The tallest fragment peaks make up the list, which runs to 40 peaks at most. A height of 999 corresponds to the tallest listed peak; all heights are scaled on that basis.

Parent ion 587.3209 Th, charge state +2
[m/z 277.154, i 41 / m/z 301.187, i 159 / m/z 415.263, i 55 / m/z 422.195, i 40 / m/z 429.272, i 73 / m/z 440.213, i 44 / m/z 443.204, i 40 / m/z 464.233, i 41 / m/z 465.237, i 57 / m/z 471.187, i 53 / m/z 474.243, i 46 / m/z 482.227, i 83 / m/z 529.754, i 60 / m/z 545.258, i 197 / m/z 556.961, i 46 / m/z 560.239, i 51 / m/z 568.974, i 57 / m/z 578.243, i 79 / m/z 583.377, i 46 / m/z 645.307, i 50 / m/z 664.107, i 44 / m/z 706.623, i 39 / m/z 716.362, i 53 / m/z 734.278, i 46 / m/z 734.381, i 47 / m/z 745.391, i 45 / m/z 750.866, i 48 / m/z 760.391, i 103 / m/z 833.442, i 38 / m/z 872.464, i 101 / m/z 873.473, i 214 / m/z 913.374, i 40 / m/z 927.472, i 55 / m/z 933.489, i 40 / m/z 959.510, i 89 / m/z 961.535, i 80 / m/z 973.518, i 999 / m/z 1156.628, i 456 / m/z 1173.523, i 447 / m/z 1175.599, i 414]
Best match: TVTLK[hydroxyisobutyryl]EDPGK
Confidence: fairly confident, 90%
Runners-up: none found
Elemental formula: C51H88N12O19
Backbone bonds with an ion: 5 of 9
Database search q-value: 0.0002
Protein: Glutamine--tRNA ligase (Qars1, Q8BML9)
Species: Mus musculus
Precursor neutral mass: 1172.627 Da
Marked peaks: 973.518: y8 | 873.473: b7 | 545.258: y5 | 301.187: y3 | 872.464: y7 | 429.272: internal-TLK[hydroxyisobutyryl] | 415.263: b4

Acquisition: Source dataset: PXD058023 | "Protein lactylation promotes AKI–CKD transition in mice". The specimen is from Mus musculus. Experimental condition: material: kidney. Digested with trypsin. The experiment used timsTOF Pro as its mass spectrometer. The peak lists were processed by MaxQuant, which moves fragments of known charge to their 1+ m/z.